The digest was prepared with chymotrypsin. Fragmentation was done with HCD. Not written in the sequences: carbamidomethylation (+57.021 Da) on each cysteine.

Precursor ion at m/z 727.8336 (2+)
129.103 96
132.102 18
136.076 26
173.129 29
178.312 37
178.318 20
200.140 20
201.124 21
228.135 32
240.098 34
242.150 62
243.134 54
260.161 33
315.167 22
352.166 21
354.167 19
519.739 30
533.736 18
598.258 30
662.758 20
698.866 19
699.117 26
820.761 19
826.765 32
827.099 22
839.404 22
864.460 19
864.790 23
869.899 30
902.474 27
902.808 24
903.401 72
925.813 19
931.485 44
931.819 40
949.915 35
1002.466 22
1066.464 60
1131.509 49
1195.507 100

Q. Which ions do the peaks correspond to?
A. {"132.102": "y(1)", "260.161": "y(2)", "228.135": "b(2)", "903.401": "b(7)", "1066.464": "b(8)", "533.736": "b(8)++", "1195.507": "b(9)", "598.258": "b(9)++", "242.150": "y(2)-H2O", "243.134": "y(2)-NH3", "839.404": "b(7)-CH4SO", "1002.466": "b(8)-CH4SO", "1131.509": "b(9)-CH4SO", "200.140": "a(2)", "315.167": "a(3)", "136.076": "immonium Y"}

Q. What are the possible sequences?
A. LNDM[+15.9949]RQEYEQL, probability 99%

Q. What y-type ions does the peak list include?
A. y1 and y2.

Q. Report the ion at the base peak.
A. m/z 1195.507 is due to b(9), that is, the first 9 residues (LNDMRQEYE), charge 1+.

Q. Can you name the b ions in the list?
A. b2, b7, b8 and b9.